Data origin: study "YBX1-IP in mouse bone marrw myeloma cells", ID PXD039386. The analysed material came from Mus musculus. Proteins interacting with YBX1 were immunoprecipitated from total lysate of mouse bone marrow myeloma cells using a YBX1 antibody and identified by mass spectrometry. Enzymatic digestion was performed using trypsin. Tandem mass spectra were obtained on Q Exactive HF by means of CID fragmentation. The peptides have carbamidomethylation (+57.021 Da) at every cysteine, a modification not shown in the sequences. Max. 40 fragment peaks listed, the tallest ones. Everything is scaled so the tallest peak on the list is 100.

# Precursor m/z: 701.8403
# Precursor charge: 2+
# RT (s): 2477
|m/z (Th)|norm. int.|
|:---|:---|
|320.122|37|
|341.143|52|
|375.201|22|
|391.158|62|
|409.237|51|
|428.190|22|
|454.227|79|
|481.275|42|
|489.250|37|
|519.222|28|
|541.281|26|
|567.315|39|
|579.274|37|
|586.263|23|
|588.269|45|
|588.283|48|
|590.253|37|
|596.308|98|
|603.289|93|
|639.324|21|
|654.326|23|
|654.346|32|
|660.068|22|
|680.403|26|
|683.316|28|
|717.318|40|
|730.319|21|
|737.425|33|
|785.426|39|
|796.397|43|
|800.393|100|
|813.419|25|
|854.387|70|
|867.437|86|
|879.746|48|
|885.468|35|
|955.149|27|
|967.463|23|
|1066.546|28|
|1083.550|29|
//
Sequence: NFINNPLAQADW
Estimated probability: 99%
Modified residues: none | Monoisotopic mass: 1401.6677 Da | Protein: Myosin-9 (Myh9, Q8VDD5) | Position in protein: 15-26 | Organism: Mus musculus | Precursor neutral mass: 1401.666 Da | Residues whose order the peaks leave open: N1-I3, P6-L7, D11-W12
Ion assignments:
* 320.122 = y2
* 375.201 = b3
* 391.158 = y3
* 481.275 = int. PLAQA
* 489.250 = b4
* 519.222 = y4
* 586.263 = b5-NH3
* 590.253 = y5
* 603.289 = b5
* 683.316 = b6-NH3
* 785.426 = a7
* 796.397 = b7-NH3
* 800.393 = y7
* 813.419 = b7
* 867.437 = b8-NH3
* 1083.550 = b10